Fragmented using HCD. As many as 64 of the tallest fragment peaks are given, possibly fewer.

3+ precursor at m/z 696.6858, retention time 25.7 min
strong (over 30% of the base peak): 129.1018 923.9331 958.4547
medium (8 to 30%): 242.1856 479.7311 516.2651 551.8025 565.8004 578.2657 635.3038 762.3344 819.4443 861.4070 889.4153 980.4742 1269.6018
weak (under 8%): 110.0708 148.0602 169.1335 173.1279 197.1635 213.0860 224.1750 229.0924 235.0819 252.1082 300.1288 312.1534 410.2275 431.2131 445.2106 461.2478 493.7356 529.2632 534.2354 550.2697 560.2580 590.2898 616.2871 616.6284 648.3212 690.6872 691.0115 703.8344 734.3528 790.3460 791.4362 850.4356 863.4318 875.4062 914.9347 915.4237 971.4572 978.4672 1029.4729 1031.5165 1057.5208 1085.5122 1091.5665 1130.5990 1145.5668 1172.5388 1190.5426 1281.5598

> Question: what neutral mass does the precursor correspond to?
2087.036 Da. Working: subtract the proton mass 1.00728 from the m/z, then multiply by 3.

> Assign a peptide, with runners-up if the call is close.
KLPNQTHPDVPVGDESQAR
Estimated confidence: near certain, 99%

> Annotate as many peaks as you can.
110.0708 is imm H, 213.0860 is internal PD, 224.1750 is b2-H2O, 242.1856 is b2, 312.1534 is internal PDV, 410.2275 is b7^2+, 461.2478 is y4, 479.7311 is y9^2+, 516.2651 is b9^2+, 529.2632 is y10^2+, 565.8004 is b10^2+, 578.2657 is y11-NH3^2+, 590.2898 is y5, 616.2871 is y17^3+, 635.3038 is y12^2+, 690.6872 is prec-H2O^3+, 691.0115 is prec-NH3^3+, 703.8344 is y13^2+, 762.3344 is y7, 819.4443 is b7, 861.4070 is y8, 875.4062 is y16^2+, 914.9347 is y17-H2O^2+, 915.4237 is y17-NH3^2+, 923.9331 is y17^2+, 958.4547 is y9, 980.4742 is y18^2+, 1031.5165 is b9, 1057.5208 is y10, 1130.5990 is b10, 1172.5388 is y11, 1269.6018 is y12